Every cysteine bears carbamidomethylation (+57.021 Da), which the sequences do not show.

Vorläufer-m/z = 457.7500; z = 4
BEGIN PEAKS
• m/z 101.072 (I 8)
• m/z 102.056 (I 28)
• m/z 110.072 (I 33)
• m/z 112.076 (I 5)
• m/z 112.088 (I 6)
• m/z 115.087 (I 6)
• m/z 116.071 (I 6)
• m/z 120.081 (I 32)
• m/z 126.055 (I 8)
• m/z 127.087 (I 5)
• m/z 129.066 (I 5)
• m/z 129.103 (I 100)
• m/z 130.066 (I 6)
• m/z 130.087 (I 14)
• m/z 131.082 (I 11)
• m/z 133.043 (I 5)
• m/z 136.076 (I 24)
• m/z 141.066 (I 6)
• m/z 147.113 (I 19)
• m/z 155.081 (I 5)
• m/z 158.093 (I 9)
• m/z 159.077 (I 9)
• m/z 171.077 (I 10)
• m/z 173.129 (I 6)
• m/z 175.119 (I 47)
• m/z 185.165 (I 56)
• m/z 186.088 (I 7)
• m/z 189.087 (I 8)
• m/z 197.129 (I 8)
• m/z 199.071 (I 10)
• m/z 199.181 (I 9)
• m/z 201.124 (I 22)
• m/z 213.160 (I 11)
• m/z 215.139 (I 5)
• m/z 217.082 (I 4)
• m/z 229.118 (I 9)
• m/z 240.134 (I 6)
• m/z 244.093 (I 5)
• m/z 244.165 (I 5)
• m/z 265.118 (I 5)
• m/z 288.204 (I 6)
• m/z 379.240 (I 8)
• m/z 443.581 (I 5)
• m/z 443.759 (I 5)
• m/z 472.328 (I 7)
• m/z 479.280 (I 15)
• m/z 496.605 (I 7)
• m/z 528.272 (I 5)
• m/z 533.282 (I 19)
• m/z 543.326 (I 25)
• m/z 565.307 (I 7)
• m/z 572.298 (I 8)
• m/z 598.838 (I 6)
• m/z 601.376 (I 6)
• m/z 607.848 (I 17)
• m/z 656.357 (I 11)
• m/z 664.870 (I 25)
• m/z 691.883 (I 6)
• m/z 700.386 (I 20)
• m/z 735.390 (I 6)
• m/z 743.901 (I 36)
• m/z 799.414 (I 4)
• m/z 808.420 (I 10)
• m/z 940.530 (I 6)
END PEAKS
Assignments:
* 175.119 = y1 +R
* 288.204 = y2 +L
* 472.328 = y4 +AL
* 601.376 = y5 +E
* 379.240 = y6^2 +R
* 443.759 = y7^2 +E
* 479.280 = y8^2 +A
* 543.326 = y9^2 +K
* 607.848 = y10^2 +E
* 664.870 = y11^2 +N
* 443.581 = y11^3
* 700.386 = y12^2 +A
* 743.901 = y13^2 +S
* 808.420 = y14^2 +E
* 213.160 = b2 +LV
* 158.093 = y1-NH3
* 940.530 = y8-NH3
* 598.838 = y10-H2O^2
* 656.357 = y11-NH3^2
* 691.883 = y12-NH3^2
* 735.390 = y13-NH3^2
* 799.414 = y14-H2O^2
* 185.165 = a2
* 131.082 = internal-SA-CO
* 141.066 = internal-SA-H2O
* 159.077 = internal-SA
* 186.088 = internal-AN
* 189.087 = internal-ES-CO
* 199.071 = internal-ES-H2O
* 201.124 = internal-VE-CO
* 217.082 = internal-ES
* 229.118 = internal-VE
* 244.093 = internal-NE
* 102.056 = imm. E
* 112.088 = imm. R-NH3
Candidate peptides:
  LVESANEKAEREALLR [0.90]
Molecular formula: C77H134N24O27 | Theoretical neutral mass: 1826.9850 Da | Cleavages seen: 13 of 15 | Protein: Histone-lysine N-methyltransferase 2D (KMT2D, O14686) | Location: 3072-3087 | Taxon: Homo sapiens | Order not fixed by the main ion series: L1-V2, A13-L14

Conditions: Taxonomy: Homo sapiens. Experimental condition: material: peripheral blood mononuclear cells; treatment: inflammatory stimulation; extract: nuclear proteins; method: Q Exactive LC-MS/MS. Proteolysis: trypsin. Method used for fragmentation: HCD.